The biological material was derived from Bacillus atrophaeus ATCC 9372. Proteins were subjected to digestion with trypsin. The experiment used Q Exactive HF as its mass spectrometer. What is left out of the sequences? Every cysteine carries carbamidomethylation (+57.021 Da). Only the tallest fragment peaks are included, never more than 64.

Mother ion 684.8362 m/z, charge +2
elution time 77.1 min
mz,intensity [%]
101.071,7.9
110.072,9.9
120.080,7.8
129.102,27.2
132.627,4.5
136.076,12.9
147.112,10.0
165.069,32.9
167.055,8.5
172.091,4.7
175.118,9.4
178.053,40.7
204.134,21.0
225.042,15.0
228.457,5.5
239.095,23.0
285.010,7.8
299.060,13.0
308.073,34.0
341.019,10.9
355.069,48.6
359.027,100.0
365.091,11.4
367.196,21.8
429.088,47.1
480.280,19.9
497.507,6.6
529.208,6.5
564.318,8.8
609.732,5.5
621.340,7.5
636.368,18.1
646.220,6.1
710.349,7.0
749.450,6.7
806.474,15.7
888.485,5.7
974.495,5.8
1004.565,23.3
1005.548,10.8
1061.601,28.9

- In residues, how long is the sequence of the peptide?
  Number of residues: 13.

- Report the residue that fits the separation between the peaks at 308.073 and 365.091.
  Spacing 57.018 -> glycine (G), residue mass 57.021.

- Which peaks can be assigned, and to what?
  147.112 [y1 +K], 204.134 [y2 +G], 367.196 [y3 +Y], 480.280 [y4 +L], 636.368 [y6 +GV], 749.450 [y7 +I], 806.474 [y8 +G], 1004.565 [y10 +PT], 1061.601 [y11 +G], 308.073 [b2 +M[Oxidation]C], 365.091 [b3 +G], 129.102 [y1-H2O], 136.076 [Imm-Y]

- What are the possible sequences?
  - M[Oxidation]CGPTGIGVLYGK [99%]

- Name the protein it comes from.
  Cysteine desulfurase (BATR1942_14260, A0ABM5M154), residues 225 to 237.